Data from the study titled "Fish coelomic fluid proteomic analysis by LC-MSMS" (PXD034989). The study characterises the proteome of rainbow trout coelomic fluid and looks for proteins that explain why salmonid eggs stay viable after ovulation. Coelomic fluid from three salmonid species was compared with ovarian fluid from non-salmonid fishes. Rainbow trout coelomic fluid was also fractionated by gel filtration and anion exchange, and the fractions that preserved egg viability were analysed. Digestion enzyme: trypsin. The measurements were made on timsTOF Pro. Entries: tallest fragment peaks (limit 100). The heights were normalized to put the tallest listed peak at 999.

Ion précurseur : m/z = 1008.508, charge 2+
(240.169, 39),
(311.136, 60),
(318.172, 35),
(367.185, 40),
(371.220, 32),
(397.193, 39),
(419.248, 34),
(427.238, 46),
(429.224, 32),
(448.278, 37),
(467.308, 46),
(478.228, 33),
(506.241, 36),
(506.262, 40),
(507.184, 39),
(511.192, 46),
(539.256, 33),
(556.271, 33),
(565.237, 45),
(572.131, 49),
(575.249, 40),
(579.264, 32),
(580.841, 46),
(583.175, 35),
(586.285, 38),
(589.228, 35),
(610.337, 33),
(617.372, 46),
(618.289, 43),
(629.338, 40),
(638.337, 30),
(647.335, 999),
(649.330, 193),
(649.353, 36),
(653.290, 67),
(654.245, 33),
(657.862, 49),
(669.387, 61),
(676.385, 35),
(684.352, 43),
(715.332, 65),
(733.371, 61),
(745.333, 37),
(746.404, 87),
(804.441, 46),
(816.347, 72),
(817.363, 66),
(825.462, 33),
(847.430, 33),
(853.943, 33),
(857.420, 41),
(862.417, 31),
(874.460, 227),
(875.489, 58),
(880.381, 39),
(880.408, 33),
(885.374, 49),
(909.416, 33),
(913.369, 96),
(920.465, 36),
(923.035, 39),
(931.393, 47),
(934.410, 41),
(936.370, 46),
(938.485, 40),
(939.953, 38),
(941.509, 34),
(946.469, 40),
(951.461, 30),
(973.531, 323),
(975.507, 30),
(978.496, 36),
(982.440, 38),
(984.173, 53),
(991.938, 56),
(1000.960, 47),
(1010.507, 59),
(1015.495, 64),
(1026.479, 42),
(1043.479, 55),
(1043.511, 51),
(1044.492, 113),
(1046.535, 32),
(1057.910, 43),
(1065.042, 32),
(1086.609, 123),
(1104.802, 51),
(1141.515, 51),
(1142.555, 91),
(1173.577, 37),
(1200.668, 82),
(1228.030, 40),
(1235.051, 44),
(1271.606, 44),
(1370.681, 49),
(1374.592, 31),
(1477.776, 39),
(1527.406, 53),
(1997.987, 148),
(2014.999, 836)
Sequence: FYIDNYNIVQVPMMLR - 99%
Elemental formula: C93H142N22O24S2
Calculated mass: 2015.0009 Da
Explained intensity: 35%
Backbone bonds with an ion: 10 of 15
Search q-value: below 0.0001
Stretches of unproven order: F1-Y2, I3-D4, P12-M13, M14-R16
Annotation:
ion	m/z
b2	311.14
y3	419.25
int DNYN	507.18
b4	539.26
y5	647.34
b5	653.29
y6	746.40
b6	816.35
y7-NH3	857.42
y7	874.46
b7-NH3	913.37
y8	973.53
b8	1043.48
y9	1086.61
b9	1142.56
y10	1200.67
y12	1477.78